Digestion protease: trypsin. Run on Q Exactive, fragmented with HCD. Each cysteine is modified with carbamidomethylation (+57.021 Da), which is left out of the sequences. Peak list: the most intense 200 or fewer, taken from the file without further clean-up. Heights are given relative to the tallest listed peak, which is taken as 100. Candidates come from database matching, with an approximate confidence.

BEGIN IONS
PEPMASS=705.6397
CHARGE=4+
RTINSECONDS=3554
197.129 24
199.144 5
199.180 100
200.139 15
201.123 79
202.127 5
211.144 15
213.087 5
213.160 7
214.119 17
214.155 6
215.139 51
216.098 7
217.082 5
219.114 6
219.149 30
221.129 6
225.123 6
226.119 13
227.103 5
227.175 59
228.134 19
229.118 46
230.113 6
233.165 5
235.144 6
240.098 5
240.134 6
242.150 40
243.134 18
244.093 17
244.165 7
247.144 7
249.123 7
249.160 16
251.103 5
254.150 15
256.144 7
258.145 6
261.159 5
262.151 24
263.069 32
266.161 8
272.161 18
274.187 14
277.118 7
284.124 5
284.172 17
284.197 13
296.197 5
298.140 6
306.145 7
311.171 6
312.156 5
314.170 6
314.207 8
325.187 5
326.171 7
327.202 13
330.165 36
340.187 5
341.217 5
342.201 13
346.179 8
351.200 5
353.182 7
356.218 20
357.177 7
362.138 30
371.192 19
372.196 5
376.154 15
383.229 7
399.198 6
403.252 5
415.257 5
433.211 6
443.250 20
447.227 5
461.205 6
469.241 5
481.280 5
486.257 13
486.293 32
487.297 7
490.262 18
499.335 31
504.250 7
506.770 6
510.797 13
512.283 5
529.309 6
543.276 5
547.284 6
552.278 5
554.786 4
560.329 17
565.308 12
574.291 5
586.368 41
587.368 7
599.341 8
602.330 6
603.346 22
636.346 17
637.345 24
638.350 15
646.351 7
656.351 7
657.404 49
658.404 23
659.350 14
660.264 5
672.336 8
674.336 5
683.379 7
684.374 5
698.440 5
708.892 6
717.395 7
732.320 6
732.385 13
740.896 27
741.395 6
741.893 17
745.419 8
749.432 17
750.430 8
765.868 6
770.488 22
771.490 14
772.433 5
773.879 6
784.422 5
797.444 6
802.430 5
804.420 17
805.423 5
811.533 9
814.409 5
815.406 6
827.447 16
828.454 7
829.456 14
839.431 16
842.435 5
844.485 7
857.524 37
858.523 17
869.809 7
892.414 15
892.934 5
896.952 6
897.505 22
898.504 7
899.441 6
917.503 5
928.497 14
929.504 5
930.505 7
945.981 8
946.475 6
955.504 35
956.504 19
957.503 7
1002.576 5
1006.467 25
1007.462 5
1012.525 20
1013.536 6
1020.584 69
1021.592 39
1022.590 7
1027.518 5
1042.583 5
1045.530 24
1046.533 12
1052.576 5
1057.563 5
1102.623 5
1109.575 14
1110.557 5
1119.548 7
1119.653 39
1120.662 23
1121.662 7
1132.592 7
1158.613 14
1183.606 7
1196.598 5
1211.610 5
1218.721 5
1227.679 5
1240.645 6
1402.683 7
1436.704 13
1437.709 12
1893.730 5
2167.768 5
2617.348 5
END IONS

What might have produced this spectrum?
TIDLIKEDLGQIDM[Oxidation]VVYSLASPVRK (0.99)

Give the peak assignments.
197.129: b2-H2O; 215.139: b2; 254.150: int(SLA-H2O); 272.161: int(SLA); 312.156: b3-H2O; 330.165: b3; 342.201: int(IDL); 346.179: int(M[Oxidation]VV); 357.177: int(QID); 362.138: int(DM[Oxidation]V); 376.154: int(IDM[Oxidation]); 415.257: a4; 443.250: b4; 461.205: int(DM[Oxidation]VV); 486.257: int(IKED); 499.335: y4; 510.797: y9 2+; 560.329: y10 2+; 586.368: y5; 587.368: y5 M+1; 657.404: y6; 658.404: y6 M+1; 683.379: y12 2+; 708.892: y13-CH4SO 2+; 732.385: y13-NH3 2+; 740.896: y13 2+; 741.395: y13 2+ M+1; 770.488: y7; 771.490: y7 M+1; 797.444: y14 2+; 842.435: b15-NH3 2+; 857.524: y8; 858.523: y8 M+1; 928.497: b8; 929.504: b8 M+1; 1002.576: y9-H2O; 1020.584: y9; 1021.592: y9 M+1; 1022.590: y9 M+2; 1102.623: y10-NH3; 1119.653: y10; 1120.662: y10 M+1; 1121.662: y10 M+2; 1132.592: y20 2+; 1218.721: y11
Looks chimeric with: LIVNLQDYLDTGLFLDHK [z=3] - 227.175: b2; 284.172: y2; 399.198: y3; 512.283: y4; 659.350: y5; 772.433: y6; 829.456: y7; 930.505: y8; 1045.530: y9; 1158.613: y10; 1436.704: y12